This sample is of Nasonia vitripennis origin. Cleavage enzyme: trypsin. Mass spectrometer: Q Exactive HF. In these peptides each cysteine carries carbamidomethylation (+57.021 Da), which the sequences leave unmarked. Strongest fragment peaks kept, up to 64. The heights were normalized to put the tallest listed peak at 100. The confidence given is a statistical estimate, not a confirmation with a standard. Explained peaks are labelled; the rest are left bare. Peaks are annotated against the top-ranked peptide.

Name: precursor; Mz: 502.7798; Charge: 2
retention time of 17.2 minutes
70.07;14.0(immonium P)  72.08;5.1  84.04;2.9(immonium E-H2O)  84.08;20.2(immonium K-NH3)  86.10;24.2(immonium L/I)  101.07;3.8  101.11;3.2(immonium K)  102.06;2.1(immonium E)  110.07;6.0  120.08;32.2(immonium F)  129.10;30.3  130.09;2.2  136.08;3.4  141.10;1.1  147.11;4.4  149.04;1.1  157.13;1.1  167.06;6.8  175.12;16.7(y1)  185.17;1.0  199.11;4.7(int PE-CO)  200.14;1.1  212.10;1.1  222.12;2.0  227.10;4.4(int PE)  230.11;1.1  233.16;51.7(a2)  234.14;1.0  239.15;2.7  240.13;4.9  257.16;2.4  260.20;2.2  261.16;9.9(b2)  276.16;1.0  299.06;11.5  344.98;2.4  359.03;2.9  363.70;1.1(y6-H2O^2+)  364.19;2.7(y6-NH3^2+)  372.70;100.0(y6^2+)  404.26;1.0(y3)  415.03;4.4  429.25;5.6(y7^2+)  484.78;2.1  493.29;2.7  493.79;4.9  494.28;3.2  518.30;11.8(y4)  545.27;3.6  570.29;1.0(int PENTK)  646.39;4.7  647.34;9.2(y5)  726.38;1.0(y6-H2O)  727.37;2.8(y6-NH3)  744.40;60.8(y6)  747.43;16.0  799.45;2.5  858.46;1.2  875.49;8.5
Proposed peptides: {"FLPENTKR": "very high"}
Molecular formula: C45H73N13O13
Calculated monoisotopic mass: 1003.5451 Da
Share of listed intensity explained: 71%
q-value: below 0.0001
Organism: Nasonia vitripennis
Measured neutral mass: 1003.545 Da